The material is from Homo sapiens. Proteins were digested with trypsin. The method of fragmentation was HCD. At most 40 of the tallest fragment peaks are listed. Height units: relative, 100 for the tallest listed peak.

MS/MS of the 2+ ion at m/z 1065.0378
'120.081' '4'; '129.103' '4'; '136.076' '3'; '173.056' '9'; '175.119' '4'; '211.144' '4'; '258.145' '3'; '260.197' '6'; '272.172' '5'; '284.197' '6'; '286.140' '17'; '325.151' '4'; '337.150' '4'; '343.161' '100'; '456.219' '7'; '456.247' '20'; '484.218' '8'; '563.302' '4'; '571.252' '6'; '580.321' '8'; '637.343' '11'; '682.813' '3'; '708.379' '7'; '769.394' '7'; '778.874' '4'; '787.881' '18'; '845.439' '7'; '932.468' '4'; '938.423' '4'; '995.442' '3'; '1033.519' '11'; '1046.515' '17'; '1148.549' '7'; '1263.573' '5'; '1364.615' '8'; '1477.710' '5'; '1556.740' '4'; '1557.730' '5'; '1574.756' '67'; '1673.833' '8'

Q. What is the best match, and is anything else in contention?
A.
- [Carbamyl]-ELGLVPLTDDTSHAGPPGPGR, probability 99%

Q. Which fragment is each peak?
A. 175.119 [y1], 580.321 [y6], 637.343 [y7], 708.379 [y8], 845.439 [y9], 932.468 [y10], 1033.519 [y11], 1148.549 [y12], 1263.573 [y13], 1364.615 [y14], 682.813 [y14 2+], 1477.710 [y15], 1574.756 [y16], 787.881 [y16 2+], 1673.833 [y17], 173.056 [b1], 286.140 [b2], 343.161 [b3], 456.247 [b4], 1556.740 [y16-H2O], 1557.730 [y16-NH3], 778.874 [y16-H2O 2+], 325.151 [b3-H2O], 258.145 [a2], 211.144 [int(PL)], 284.197 [int(LGL)]

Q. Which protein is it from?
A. Solute carrier family 2, facilitated glucose transporter member 9 (SLC2A9, Q9NRM0), residues 11 to 31.

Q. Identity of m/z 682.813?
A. m/z 682.813: y14 2+, the last 14 residues (TDDTSHAGPPGPGR), charge 2+.